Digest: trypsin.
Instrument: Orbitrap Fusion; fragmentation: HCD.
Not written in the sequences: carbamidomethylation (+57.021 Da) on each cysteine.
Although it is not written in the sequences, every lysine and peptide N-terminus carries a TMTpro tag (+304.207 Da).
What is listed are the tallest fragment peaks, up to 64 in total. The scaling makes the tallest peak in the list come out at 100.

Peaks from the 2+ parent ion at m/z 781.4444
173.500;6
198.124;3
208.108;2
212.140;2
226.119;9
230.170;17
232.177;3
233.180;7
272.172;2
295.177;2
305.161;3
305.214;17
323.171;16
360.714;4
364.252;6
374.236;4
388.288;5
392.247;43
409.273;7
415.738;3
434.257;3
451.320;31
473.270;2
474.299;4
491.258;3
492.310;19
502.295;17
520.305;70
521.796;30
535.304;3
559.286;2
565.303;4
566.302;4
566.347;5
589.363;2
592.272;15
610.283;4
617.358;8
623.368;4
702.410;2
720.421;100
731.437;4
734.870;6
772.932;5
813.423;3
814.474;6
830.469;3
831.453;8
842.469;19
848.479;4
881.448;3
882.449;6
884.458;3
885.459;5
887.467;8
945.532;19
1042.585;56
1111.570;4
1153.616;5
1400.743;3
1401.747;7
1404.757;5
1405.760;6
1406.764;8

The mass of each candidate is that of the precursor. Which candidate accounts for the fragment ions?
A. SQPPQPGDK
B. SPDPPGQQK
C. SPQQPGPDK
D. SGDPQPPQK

A
The matched b and y ions number 15 for A, 3 for B, 10 for C and 3 for D.

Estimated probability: 0.99
Matched peaks: 198.124 is int. QP-CO, 226.119 is int. QP, 305.214 is whole tag, 323.171 is int. QPP, 360.714 is y4++, 364.252 is a1, 392.247 is b1, 415.738 is y5-H2O++, 451.320 is y1, 473.270 is y6++, 492.310 is a2, 502.295 is b2-H2O, 520.305 is b2, 521.796 is y7++, 566.347 is y2, 589.363 is a3, 592.272 is int. PPQPGD, 617.358 is b3, 623.368 is y3, 702.410 is y4-H2O, 720.421 is y4, 772.932 is p-NH3++, 814.474 is a5, 830.469 is y5-H2O, 831.453 is y5-NH3, 842.469 is b5, 848.479 is y5, 945.532 is y6, 1042.585 is y7, 1111.570 is b8, 1153.616 is y8-NH3